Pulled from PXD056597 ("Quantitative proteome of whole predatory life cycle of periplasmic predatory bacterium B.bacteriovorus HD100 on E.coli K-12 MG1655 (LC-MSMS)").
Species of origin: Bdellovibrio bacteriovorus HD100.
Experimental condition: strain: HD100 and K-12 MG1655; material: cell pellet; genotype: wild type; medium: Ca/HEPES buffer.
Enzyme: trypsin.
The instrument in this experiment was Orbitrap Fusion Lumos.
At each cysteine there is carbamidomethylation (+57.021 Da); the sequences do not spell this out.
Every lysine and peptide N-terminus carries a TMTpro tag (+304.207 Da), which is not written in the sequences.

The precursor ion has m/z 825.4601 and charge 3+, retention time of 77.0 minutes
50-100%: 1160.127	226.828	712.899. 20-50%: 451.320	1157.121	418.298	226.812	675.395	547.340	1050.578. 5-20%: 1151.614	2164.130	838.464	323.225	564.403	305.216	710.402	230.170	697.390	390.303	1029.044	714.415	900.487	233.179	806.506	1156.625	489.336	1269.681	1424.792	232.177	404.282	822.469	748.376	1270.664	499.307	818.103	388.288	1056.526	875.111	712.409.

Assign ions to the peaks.
tag ion (305.216) | a(1) (390.303) | b(1) (418.298) | y(1) (451.320) | b(2) (489.336) | y(2) (564.403) | b(4) (675.395) | y(10)^2 (712.899) | y(5) (806.506) | b(5) (822.469) | y(13)^2 (900.487) | y(16)^2 (1029.044) | b(7) (1050.578) | y(10) (1424.792)

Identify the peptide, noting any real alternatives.
1. LAGEFLDAYNNRGNAIK (99%)

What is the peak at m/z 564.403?
For m/z 564.403, the assignment is y(2): the last 2 residues (IK), charge 1+.

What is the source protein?
Small ribosomal subunit protein uS7 (rpsG, Q6MJ12), residues 121 to 137.

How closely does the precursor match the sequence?
The computed m/z is 825.4598; the error is therefore +0.4 ppm.

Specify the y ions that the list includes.
y1, y2, y5, y10, y13 and y16.